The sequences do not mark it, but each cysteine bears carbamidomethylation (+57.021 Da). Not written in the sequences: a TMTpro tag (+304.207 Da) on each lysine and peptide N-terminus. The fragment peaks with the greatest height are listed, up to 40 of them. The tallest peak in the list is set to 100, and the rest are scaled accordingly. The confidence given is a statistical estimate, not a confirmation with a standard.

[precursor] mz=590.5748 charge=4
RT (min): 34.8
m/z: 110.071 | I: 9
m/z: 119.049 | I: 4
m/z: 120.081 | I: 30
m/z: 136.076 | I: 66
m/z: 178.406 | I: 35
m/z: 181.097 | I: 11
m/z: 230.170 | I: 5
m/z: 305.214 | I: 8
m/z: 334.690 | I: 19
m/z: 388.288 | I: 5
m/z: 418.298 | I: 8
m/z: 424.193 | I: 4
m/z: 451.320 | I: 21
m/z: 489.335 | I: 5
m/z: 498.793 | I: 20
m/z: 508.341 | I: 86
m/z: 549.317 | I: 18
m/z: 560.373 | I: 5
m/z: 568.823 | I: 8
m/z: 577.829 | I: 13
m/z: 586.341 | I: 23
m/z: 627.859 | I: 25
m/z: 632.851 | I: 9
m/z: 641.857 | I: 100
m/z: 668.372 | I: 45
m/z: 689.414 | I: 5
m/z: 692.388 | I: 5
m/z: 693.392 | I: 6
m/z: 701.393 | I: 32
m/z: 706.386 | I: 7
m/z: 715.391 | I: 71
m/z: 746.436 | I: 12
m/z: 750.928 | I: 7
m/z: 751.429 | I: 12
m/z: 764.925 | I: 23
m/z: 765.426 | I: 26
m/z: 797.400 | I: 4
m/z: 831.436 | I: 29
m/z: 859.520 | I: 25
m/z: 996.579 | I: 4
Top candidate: IAAEGIHTGQFVYCGK, secure
Error: +2.1 ppm
Intensity explained: 80%
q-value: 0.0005
Protein: Large ribosomal subunit protein uL2 (RPL8, P62917)
Protein positions: 77-92
Termini: one end was not made by the enzyme
Marked peaks: 641.857 b10²⁺; 508.341 y2; 715.391 b11²⁺; 136.076 imm Y; 668.372 y3; 120.081 imm F; 831.436 y4; 765.426 b12²⁺ iso1; 859.520 b6; 764.925 b12²⁺; 451.320 y1; 498.793 b7²⁺; 334.690 y3²⁺; 549.317 b8²⁺; 577.829 b9²⁺; 746.436 b5; 632.851 b10-H2O²⁺; 110.071 imm H; 418.298 b1; 568.823 b9-H2O²⁺; 305.214 intact tag; 706.386 b11-H2O²⁺; 489.335 b2; 560.373 b3; 689.414 b4; 424.193 internal HTGQ; 996.579 b7

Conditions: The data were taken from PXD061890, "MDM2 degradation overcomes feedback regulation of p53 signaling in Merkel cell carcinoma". Organism of origin: Homo sapiens. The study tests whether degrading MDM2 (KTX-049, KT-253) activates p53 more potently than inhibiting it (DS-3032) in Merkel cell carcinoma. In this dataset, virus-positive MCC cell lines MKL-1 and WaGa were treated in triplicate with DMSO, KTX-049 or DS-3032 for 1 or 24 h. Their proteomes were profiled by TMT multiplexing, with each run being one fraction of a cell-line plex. Digestion was done with trypsin. Instrument: Orbitrap Fusion Lumos (fragmentation by HCD).